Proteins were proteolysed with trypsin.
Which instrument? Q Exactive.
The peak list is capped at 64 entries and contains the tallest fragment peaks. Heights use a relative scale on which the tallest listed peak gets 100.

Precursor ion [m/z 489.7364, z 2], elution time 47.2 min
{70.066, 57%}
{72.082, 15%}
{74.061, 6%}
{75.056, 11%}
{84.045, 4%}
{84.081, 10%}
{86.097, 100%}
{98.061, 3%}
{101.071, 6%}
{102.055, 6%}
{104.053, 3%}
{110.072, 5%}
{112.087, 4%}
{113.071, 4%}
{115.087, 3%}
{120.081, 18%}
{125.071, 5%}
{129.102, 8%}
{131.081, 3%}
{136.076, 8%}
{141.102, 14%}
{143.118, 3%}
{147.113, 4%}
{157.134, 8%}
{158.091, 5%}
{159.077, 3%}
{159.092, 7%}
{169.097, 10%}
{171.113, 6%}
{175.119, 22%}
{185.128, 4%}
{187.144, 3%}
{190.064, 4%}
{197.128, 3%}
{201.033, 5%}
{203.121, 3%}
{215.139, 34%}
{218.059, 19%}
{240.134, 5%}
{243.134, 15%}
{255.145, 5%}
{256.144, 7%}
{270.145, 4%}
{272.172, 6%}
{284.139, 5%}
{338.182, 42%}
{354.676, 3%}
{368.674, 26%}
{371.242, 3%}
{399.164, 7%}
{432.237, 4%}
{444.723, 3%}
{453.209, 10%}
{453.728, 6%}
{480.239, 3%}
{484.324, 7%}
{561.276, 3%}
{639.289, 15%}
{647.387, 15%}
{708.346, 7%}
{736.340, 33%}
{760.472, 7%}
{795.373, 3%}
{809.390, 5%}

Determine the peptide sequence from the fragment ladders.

The precursor's neutral mass is 977.458 Da, given m/z 489.7364 and charge 2+.

Here is the y series, read from the C-terminus and starting from water plus a proton (19.018):
y1 175.119: +156.101 = R
y2 338.182: +163.063 = Y
y3 453.209: +115.027 = D
y4 639.289: +186.080 = W
y5 736.340: +97.051 = P
From the last y ion to the whole peptide (MH+): 242.13 = a mass that would fit E + L/I, or K + N

From these steps alone: {242.13}PWDYR.

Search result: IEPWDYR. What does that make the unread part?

The gap of 242.13 is IE, calculated 242.127.
Calculated mass 977.461 Da; observed 977.458 Da.

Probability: 99%
Peak identities: 70.066 immonium P, 84.045 immonium E-H2O, 86.097 immonium L/I, 102.055 immonium E, 112.087 immonium R-NH3, 136.076 immonium Y, 158.091 y1-NH3, 159.092 immonium W, 175.119 y1, 215.139 a2, 243.134 b2, 256.144 internal-PW-CO, 284.139 internal-PW, 338.182 y2, 368.674 y5(2+), 399.164 internal-PWD, 453.209 y3, 639.289 y4, 736.340 y5